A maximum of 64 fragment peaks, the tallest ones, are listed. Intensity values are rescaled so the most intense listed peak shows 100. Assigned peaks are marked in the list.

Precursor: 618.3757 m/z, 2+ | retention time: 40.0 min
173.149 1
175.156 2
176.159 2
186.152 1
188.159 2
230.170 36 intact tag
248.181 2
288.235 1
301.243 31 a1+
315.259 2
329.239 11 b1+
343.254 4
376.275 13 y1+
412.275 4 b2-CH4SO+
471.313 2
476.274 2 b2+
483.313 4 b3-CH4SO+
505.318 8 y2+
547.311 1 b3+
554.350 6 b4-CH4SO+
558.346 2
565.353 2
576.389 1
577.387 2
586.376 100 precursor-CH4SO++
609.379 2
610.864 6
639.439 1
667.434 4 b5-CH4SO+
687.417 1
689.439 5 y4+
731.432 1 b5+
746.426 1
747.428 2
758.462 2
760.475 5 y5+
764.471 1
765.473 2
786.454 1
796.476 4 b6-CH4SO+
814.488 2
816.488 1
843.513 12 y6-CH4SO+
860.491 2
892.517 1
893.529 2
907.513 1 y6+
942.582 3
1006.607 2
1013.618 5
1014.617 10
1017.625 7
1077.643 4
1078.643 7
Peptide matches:
1) [TMT6plex]-VM[Oxidation]AAIEK[TMT6plex] - 0.99
Elemental formula: C49[13C]8H100N10[15N]2O15S
Calculated monoisotopic mass: 1234.7361 Da
Precursor error: +0.6 ppm
Intensity explained: 73%
Neutral mass: 1234.737 Da
Order not fixed by the main ion series: A4-I5

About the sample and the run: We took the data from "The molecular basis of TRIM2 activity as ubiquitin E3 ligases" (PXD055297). The study's record names Homo sapiens and Mus musculus. The study identifies ubiquitination substrates of the E3 ligase TRIM2 with ubiquitin-specific proximity labelling and TMT proteomics in transfected HEK293-T cells, maps TMEM106B ubiquitination sites and interactors, and profiles the full proteome of wild type versus TRIM2/TRIM3 double knockout mouse stem cell-derived neurons. Conditions of this sample: method: TMT isobaric labelling, high pH reversed-phase fractionation, nanoLC-MS/MS DDA; fraction: fraction 3. The proteins had been digested by trypsin. The technique used to fragment the peptides was HCD.